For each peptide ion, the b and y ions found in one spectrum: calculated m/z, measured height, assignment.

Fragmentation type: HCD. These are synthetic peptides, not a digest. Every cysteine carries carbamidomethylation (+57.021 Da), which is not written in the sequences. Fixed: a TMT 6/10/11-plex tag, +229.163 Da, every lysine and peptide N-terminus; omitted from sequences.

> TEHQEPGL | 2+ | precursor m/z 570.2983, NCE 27
189.123	5	y2
286.176	100	y3
363.193	10	b4^2
415.219	5	y4
427.714	40	b5^2
460.260	3	b2
476.240	12	b6^2
504.751	11	b7^2
543.277	1	y5
597.319	13	b3
725.378	13	b4
854.421	75	b5

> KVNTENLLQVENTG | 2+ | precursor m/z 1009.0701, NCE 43
177.087	12	y2
587.428	63	b1
629.382	100	b7^2
685.924	21	b8^2
686.497	12	b2
749.953	8	b9^2
800.539	17	b3
901.587	8	b4
1030.630	17	b5
1144.673	46	b6
1257.757	12	b7
1370.841	4	b8

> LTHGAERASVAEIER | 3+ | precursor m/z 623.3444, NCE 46
175.119	100	y1
291.184	35	b3^2
304.162	6	y2
319.695	31	b4^2
343.254	27	b1
355.213	10	b5^2
417.246	23	y3
419.735	8	b6^2
444.302	33	b2
497.785	4	b7^2
515.786	3	y9^2
533.304	2	b8^2
546.288	4	y4
576.820	9	b9^2
581.361	8	b3
617.325	15	y5
626.354	8	b10^2
638.382	6	b4
644.336	3	y12^2
661.873	7	b11^2
709.419	4	b5
716.394	7	y6
726.394	9	b12^2
803.426	12	y7
838.462	5	b6
874.463	14	y8

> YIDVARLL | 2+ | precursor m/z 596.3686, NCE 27
132.102	2	y1
245.186	8	y2
393.234	12	b1
401.287	2	y3
474.279	41	b6^2
506.318	5	b2
530.821	22	b7^2
571.393	91	y5
621.345	100	b3
686.420	6	y6
720.413	9	b4
791.450	4	b5
799.504	9	y7

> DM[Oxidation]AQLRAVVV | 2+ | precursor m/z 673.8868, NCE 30
118.086	4	y1
217.155	21	y2
316.223	2	y3
345.197	63	b1
480.760	33	b6^2
492.233	5	b2
516.279	15	b7^2
543.361	4	y5
563.270	3	b3
565.813	63	b8^2
615.347	100	b9^2
656.445	7	y6
691.328	16	b4
784.504	4	y7
804.412	7	b5
855.541	12	y8
1002.576	14	y9

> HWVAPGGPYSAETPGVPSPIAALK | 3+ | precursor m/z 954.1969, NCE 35
362.211	7	b4^2
367.229	26	b1
376.276	38	y1
421.289	13	y6^2
467.758	16	b7^2
489.360	25	y2
513.331	6	y8^2
516.285	3	b8^2
553.308	26	b2
560.397	26	y3
597.817	7	b9^2
631.434	39	y4
639.903	2	y11^2
641.333	4	b10^2
652.377	49	b3
723.414	100	b4
741.372	4	b12^2
744.518	5	y5
791.896	4	b13^2
841.571	31	y6
877.488	10	b6
928.603	9	y7
934.510	32	b7
1025.656	90	y8
1181.745	3	y10
1194.626	6	b9
1278.798	22	y11
1281.658	2	b10
1352.695	5	b11
1379.846	2	y12
1481.737	7	b12
1582.785	3	b13

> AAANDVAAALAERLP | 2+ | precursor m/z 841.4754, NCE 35
116.071	9	y1
229.155	7	y2
301.207	65	b1
372.244	52	b2
385.256	36	y3
443.282	31	b3
514.298	8	y4
557.324	16	b4
585.336	12	y5
672.351	100	b5
698.420	8	y6
727.402	100	b13^2
769.457	13	y7
771.420	26	b6
783.944	32	b14^2
840.494	15	y8
842.457	37	b7
911.531	24	y9
913.494	30	b8
984.531	35	b9
1010.599	58	y10
1097.615	16	b10
1125.626	11	y11
1168.652	8	b11
1239.669	20	y12
1297.695	7	b12
1310.706	19	y13
1381.743	24	y14

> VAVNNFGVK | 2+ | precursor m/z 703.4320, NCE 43
329.239	93	b1
376.276	61	y1
400.276	100	b2
475.344	16	y2
499.344	30	b3
532.366	36	y3
613.387	25	b4
679.434	17	y4
727.430	22	b5
793.477	9	y5
874.498	7	b6
907.520	10	y6
931.520	9	b7
1006.588	4	y7
1030.588	3	b8
1077.625	6	y8

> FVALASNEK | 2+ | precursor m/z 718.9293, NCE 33
376.276	43	y1
377.239	100	b1
476.307	82	b2
505.318	21	y2
547.344	94	b3
619.361	20	y3
660.428	78	b4
706.393	70	y4
731.465	58	b5
777.430	99	y5
818.497	16	b6
890.514	57	y6
932.540	12	b7
961.552	100	y7
1060.620	67	y8
1061.583	31	b8

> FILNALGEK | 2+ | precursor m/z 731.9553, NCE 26
376.276	69	y1
377.239	92	b1
490.323	98	b2
505.318	16	y2
562.340	100	y3
603.407	86	b3
675.424	62	y4
717.450	49	b4
746.461	44	y5
788.487	60	b5
860.504	98	y6
901.571	71	b6
958.592	11	b7
973.588	95	y7
1086.672	66	y8
1087.635	74	b8